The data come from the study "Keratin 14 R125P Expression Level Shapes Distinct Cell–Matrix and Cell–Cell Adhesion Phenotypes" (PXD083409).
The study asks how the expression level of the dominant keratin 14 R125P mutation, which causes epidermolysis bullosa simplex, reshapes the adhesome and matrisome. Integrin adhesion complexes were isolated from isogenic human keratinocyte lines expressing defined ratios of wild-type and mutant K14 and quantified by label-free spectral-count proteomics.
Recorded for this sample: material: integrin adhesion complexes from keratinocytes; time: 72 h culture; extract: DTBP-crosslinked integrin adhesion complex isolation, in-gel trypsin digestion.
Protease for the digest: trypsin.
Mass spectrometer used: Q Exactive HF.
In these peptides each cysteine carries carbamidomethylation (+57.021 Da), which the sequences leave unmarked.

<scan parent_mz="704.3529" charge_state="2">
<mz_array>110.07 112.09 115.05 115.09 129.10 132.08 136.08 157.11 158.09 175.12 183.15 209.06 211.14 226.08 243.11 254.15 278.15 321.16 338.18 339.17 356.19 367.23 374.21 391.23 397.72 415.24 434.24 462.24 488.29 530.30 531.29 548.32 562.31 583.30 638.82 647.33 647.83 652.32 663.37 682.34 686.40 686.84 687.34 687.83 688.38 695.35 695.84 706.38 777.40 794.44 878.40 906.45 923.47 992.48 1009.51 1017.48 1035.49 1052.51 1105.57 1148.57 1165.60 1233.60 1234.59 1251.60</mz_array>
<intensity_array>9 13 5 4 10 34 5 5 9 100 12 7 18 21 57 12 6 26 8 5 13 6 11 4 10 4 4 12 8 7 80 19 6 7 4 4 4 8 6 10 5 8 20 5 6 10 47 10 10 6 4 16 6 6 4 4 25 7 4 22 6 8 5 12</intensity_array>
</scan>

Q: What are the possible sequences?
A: NQLEENTFTRR - 99%

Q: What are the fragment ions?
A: 175.12 [y1 +R]; 397.72 [y6^2]; 923.47 [y7 +E]; 462.24 [y7^2]; 1052.51 [y8 +E]; 1165.60 [y9 +L]; 583.30 [y9^2]; 647.33 [y10^2 +Q]; 243.11 [b2 +NQ]; 356.19 [b3 +L]; 1233.60 [b10]; 157.11 [y1-H2O]; 158.09 [y1-NH3]; 415.24 [y3-NH3]; 562.31 [y4-NH3]; 663.37 [y5-NH3]; 777.40 [y6-NH3]; 906.45 [y7-NH3]; 1035.49 [y8-NH3]; 1148.57 [y9-NH3]; 638.82 [y10-NH3^2]; 226.08 [b2-NH3]; 338.18 [b3-H2O]; 339.17 [b3-NH3]; 695.35 [precursor-H2O^2]; 695.84 [precursor-NH3^2]; 112.09 [imm. R-NH3]; 647.83 [y10^2 isotope]

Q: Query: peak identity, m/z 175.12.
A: That peak, m/z 175.12, is y1: the last residue (R), charge 1+.

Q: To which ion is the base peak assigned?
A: mz=175.12; ion=y1; description=the last residue (R), charge 1+

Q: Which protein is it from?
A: Isoform 3 of Dystonin (DST, Q03001-3), residues 1240 to 1250.

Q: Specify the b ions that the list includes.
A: b2, b3 and b10.